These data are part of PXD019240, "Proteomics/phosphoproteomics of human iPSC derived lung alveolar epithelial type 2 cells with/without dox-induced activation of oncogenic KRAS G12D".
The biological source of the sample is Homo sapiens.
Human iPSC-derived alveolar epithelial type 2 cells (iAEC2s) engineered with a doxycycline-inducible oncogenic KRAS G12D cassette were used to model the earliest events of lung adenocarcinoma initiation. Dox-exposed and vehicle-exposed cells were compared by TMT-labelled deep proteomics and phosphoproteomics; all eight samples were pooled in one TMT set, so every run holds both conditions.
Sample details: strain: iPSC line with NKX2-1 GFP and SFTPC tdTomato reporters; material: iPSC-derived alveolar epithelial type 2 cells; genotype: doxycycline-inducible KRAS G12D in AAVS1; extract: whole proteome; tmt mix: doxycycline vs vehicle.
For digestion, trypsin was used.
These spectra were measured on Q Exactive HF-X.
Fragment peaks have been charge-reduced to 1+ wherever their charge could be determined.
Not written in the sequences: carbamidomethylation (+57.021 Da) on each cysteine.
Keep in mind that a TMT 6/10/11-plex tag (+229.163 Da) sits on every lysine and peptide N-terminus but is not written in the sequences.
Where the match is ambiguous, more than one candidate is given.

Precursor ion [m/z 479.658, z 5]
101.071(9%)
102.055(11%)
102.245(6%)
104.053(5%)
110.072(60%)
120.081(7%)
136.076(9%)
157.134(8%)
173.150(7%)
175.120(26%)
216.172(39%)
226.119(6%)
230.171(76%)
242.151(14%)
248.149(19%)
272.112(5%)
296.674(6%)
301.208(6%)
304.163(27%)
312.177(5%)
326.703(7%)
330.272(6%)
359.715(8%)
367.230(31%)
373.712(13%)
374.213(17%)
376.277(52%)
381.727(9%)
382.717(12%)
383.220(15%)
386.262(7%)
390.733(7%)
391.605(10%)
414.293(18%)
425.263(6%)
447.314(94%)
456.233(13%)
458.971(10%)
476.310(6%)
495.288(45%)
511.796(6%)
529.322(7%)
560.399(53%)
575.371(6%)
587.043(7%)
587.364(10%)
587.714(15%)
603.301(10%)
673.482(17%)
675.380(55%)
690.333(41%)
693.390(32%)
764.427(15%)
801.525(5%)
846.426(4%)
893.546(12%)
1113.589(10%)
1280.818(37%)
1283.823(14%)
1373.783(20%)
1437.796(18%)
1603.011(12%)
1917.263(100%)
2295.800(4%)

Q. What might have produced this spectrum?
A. ALHTQLEMQAKEHDER - 99%

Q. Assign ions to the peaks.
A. 175.120 [y1 +R], 304.163 [y2 +E], 1113.589 [y7], 301.208 [b1 +A], 414.293 [b2 +L], 326.703 [b4++ +HT], 390.733 [b5++ +Q], 893.546 [b6 +L], 511.796 [b7++ +E], 381.727 [b5-H2O++], 101.071 [Q immonium], 102.055 [E immonium], 104.053 [M immonium], 110.072 [H immonium], 230.171 [tag ion]

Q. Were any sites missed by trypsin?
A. 1 found, after K11.

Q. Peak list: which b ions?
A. b1, b2, b4, b5, b6 and b7.